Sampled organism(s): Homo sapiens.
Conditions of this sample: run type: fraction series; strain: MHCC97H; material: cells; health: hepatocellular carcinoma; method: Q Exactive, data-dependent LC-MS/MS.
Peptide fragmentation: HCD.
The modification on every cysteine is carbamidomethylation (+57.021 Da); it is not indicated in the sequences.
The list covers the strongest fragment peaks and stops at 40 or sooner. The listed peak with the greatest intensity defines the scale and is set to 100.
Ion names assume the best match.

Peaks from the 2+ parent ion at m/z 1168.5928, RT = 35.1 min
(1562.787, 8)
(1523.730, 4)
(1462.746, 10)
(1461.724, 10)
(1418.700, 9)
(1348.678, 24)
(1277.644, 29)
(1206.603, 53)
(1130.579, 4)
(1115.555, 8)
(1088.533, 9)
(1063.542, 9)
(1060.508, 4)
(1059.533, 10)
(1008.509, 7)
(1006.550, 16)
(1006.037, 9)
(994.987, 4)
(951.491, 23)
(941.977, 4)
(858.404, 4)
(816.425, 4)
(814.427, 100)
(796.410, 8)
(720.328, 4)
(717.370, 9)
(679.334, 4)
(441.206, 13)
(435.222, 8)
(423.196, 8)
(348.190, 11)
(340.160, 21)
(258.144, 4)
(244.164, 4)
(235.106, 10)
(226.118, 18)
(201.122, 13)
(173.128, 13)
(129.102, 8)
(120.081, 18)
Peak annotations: 814.427 (y8); 1206.603 (y12); 1277.644 (y13); 1348.678 (y14); 951.491 (y9); 340.160 (internal PQN); 120.081 (Imm-F); 226.118 (internal PQ); 173.128 (a2); 201.122 (b2); 441.206 (internal PQNT); 348.190 (b3); 1059.533 (b10); 235.106 (internal FS); 717.370 (y7); 435.222 (b4); 796.410 (y8-H2O); 129.102 (y1-H2O); 1008.509 (y10); 1130.579 (b11); 258.144 (y2-H2O)
Peptide matches:
  SLFSPQNTLAAPTGHPPTSGVEK - secure
Mods: none
Molecular formula: C103H162N28O34
Theoretical neutral mass: 2335.1808 Da
Mass error: -4.2 ppm
Intensity explained: 75%
Cleavages seen: 10 of 22
Protein match: Regulation of nuclear pre-mRNA domain-containing protein 2 (RPRD2, Q5VT52)
Neutral mass: 2335.171 Da
Residues the ladder does not order: S1-L2, P5-L9, P12-T13, P17-K23